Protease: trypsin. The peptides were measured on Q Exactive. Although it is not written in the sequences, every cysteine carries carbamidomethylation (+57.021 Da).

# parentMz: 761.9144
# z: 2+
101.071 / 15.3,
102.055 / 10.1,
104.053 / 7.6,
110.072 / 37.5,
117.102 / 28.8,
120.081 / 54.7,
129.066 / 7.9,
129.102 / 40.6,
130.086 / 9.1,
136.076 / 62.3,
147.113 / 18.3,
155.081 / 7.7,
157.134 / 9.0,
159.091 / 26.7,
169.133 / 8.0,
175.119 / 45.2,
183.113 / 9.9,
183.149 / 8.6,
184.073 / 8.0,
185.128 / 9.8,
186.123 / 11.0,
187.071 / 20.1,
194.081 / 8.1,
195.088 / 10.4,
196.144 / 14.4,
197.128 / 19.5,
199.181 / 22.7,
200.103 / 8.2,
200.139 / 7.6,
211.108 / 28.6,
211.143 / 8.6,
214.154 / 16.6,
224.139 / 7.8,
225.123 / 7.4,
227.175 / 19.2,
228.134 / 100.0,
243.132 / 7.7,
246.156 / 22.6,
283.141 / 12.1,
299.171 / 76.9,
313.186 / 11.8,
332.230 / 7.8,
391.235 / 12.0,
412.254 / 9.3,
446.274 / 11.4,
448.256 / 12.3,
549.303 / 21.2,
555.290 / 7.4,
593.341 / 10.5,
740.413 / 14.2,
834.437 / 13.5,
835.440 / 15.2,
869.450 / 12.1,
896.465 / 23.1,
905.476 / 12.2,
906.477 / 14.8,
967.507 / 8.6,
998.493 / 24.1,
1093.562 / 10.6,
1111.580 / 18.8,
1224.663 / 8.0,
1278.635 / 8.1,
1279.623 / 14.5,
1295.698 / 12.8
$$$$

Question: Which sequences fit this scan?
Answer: VQALIEEFFNGKK [confident]

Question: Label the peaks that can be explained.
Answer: imm(Q) (101.071) | imm(E) (102.055) | imm(F) (120.081) | y1-H2O (129.102) | y1-NH3 (130.086) | y1 (147.113) | a2 (200.139) | b2-NH3 (211.108) | b2 (228.134) | b3 (299.171) | QAL internal (313.186) | y3 (332.230) | b4 (412.254) | y4 (446.274) | y5 (593.341) | y6 (740.413) | y7 (869.450) | y8 (998.493) | y9-H2O (1093.562) | y9 (1111.580) | y10 (1224.663) | y11 (1295.698)

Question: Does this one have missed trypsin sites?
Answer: Count: 1. Location: after K12.

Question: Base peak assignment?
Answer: m/z 228.134, ion b2, the first 2 residues (VQ), charge 1+.